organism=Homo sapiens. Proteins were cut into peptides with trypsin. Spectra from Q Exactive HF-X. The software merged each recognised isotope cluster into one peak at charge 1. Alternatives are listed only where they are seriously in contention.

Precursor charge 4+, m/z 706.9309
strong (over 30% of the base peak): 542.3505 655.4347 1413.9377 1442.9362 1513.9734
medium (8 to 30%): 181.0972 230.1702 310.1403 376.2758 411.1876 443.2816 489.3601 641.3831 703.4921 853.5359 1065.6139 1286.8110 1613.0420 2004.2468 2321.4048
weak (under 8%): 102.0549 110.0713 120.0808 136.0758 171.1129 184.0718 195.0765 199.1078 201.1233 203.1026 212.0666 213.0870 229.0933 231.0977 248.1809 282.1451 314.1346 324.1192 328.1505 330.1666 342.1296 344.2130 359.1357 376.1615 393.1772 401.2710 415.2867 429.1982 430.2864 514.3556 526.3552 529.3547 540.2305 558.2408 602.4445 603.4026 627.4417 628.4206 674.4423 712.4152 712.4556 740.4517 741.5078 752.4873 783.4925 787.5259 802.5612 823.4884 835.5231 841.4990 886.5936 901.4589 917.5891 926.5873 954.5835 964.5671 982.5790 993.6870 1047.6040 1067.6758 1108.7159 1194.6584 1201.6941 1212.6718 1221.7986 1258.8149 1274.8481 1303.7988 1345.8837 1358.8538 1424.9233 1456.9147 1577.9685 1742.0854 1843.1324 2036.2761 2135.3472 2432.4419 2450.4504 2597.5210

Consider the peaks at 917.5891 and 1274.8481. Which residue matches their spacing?
The difference is 357.2590, which corresponds to lysine (K) with a TMT 6/10/11-plex tag, residue mass 357.2579.

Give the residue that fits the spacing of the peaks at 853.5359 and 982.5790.
It works out to 129.0431, which fits glutamate (E) (residue mass 129.0426).

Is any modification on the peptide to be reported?
Yes. To be listed: a TMT 6/10/11-plex tag on the N-terminus, a TMT 6/10/11-plex tag on K14 and a TMT 6/10/11-plex tag on K20.

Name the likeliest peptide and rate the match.
[TMT6plex]-NVVLPTETEVAPAK[TMT6plex]DVTLLK[TMT6plex] [99%]

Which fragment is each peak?
y1 = 376.2758, y2 = 489.3601, y3 = 602.4445, y4 = 703.4921, y5 = 802.5612, y6 = 917.5891, y7 = 1274.8481, y8 = 1345.8837, y9 = 1442.9362, y10 = 1513.9734, y11 = 1613.0420, y12 = 1742.0854, y13 = 1843.1324, b1 = 344.2130, b2 = 443.2816, b3 = 542.3505, b4 = 655.4347, b5 = 752.4873, b6 = 853.5359, b7 = 982.5790, b9 = 1212.6718, y9-H2O = 1424.9233, b6-H2O = 835.5231, b7-H2O = 964.5671, b8-H2O = 1065.6139, b9-H2O = 1194.6584, a2 = 415.2867, a3 = 514.3556, a4 = 627.4417, a7 = 954.5835, int(VA) = 171.1129, int(PT-H2O) = 181.0972, int(PT) = 199.1078, int(VT) = 201.1233, int(TE-CO) = 203.1026, int(TE-H2O) = 213.0870, int(TE) = 231.0977, int(PTE-H2O) = 310.1403, int(PTE) = 328.1505, int(TEV) = 330.1666, int(PTET) = 429.1982, int(PAK[TMT6plex]) = 526.3552, int(PTETE) = 558.2408, int(PAK[TMT6plex]D) = 641.3831, int(PAK[TMT6plex]DV) = 740.4517, int(PAK[TMT6plex]DVT) = 841.4990, immonium E = 102.0549, intact tag = 230.1702

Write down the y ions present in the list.
y1, y2, y3, y4, y5, y6, y7, y8, y9, y10, y11, y12 and y13.